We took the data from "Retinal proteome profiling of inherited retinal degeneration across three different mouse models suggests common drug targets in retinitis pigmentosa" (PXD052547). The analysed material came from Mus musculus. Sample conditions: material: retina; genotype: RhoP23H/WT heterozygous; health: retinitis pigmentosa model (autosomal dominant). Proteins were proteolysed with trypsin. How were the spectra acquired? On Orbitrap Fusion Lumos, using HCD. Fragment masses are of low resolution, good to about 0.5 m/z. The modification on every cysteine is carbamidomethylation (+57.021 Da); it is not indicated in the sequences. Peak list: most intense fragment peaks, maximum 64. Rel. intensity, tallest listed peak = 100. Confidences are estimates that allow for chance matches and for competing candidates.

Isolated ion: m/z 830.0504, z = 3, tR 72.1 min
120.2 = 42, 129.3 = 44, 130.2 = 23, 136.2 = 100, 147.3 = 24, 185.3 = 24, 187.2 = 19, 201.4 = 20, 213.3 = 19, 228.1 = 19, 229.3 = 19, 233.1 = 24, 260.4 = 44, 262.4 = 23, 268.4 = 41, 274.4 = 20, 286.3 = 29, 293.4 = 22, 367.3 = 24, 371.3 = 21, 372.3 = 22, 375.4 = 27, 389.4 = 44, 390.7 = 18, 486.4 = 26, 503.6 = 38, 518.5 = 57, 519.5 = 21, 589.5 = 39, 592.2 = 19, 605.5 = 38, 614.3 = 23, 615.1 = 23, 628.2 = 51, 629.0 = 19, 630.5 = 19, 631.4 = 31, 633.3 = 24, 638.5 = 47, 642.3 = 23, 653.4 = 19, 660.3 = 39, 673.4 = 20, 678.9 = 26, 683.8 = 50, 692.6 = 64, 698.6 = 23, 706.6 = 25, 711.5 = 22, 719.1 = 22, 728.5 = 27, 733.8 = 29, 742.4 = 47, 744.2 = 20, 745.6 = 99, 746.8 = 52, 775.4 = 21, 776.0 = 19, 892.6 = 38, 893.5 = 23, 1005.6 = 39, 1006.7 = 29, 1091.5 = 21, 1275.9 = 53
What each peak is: 120.2 is immonium F, 129.3 is y1-H2O, 136.2 is immonium Y, 147.3 is y1, 260.4 is y2, 371.3 is y3-H2O, 372.3 is y3-NH3, 389.4 is y3, 503.6 is y8++, 518.5 is y4, 519.5 is y4 13C, 589.5 is b5, 628.2 is b11++, 631.4 is y5, 642.3 is b6-H2O, 660.3 is b6, 692.6 is b12++, 728.5 is y6-NH3, 745.6 is y6, 746.8 is y6 13C, 775.4 is b7, 892.6 is y7, 893.5 is y7 13C, 1005.6 is y8, 1006.7 is y8 13C, 1091.5 is b10
Candidate: SKDEEADSDNYEVLFNLEELK as its M+1 isotope
Estimated confidence: low, 50%
Alternatives: SKDEEADSDN[Deamidated]YEVLFNLEELK (very low, 35%)